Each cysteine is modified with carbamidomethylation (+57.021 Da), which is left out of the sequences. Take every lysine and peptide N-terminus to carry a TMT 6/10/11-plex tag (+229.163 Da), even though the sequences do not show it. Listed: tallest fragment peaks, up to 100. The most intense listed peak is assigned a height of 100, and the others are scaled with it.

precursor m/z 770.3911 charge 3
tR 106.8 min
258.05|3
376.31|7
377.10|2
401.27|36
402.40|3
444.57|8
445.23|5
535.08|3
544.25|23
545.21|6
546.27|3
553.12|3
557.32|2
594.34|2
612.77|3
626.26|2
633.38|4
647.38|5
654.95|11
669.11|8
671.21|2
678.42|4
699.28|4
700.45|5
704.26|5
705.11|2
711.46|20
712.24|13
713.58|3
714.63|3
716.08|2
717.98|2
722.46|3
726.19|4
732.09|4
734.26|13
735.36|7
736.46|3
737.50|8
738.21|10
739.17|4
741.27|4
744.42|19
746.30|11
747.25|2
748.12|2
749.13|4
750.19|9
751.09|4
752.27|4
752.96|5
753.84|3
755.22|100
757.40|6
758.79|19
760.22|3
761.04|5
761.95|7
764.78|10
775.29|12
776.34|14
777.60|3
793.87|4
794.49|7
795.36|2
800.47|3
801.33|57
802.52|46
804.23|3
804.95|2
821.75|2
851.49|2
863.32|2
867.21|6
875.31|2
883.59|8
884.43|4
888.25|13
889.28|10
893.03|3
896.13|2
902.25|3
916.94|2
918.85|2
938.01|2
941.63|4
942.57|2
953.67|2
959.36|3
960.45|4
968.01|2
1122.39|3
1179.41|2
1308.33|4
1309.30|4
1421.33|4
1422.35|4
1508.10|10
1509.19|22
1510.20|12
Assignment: TPESMPSYGELSPCPAK
Confidence: near certain, 99%
PTMs: only the fixed ones; Molecular formula: C95[13C]8H163N21[15N]2O32S2; Precursor error: +1.3 ppm; Intensity explained: 44%; Bonds covered: 10 of 16; Protein's organism: Mus musculus; Measured neutral mass: 2308.151 Da; Residues whose order the peaks leave open: T1-M5, P6-S7, P15-A16
Peak identities: 755.22 = b12^2; 801.33 = y5; 401.27 = y5^2; 544.25 = y3; 711.46 = b11^2; 758.79 = y12-H2O^2; 888.25 = y6; 775.29 = b5; 746.30 = b12-H2O^2 or b12-NH3^2; 654.95 = b10^2; 444.57 = y6^2; 376.31 = y1; 545.21 = y3 M+1; 704.26 = y4; 1122.39 = b8; 959.36 = b7; 626.26 = b4-H2O; 1179.41 = b9; 594.34 = y9^2; 705.11 = y4 M+1

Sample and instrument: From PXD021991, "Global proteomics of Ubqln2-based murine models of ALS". Species in the dataset: Homo sapiens and Mus musculus. Sample conditions: material: hippocampus; tmt channels: Ubqln2 knockout and wild type littermates mixed; method: TMT10-plex SPS-MS3, Orbitrap Fusion; fraction: 4. The peptides result from digestion with trypsin. These are CID spectra. MS2 resolution: low (0.5 m/z tolerance).